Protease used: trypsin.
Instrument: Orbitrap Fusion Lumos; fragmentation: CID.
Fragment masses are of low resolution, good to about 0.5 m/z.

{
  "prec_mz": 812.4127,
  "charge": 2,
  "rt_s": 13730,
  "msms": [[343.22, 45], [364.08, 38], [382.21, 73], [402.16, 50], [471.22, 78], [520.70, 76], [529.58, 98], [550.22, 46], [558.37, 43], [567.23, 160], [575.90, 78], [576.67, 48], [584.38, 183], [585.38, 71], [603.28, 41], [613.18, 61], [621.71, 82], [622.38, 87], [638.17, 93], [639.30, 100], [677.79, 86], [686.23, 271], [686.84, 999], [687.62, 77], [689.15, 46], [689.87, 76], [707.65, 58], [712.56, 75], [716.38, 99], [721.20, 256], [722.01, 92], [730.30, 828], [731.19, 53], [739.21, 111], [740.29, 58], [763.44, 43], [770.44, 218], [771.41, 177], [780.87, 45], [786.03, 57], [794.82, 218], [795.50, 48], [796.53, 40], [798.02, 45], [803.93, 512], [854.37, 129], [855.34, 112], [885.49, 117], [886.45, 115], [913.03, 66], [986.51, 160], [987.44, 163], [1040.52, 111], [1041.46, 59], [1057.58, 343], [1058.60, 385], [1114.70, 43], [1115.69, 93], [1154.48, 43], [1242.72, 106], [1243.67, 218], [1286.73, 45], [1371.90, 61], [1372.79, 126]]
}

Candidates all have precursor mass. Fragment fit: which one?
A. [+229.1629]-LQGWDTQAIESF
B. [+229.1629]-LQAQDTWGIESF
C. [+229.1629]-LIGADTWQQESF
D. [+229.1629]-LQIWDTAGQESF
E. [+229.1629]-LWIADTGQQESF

It's D: [+229.1629]-LQIWDTAGQESF. The number of matched b and y ions is 7 for A, 6 for B, 9 for C, 16 for D and 9 for E.

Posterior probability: 99%
Assignments: y3 at 382.21, y5 at 567.23, y6 at 638.17, y7 at 739.21, y8 at 854.37, b1 at 343.22, b2 at 471.22, b3 at 584.38, b4 at 770.44, b5 at 885.49, b6 at 986.51, b7 at 1057.58, b8 at 1114.70, b9 at 1242.72, y3-H2O at 364.08, y5-NH3 at 550.22, y9 or b7-NH3 at 1040.52, b3 13C at 585.38, y7 13C at 740.29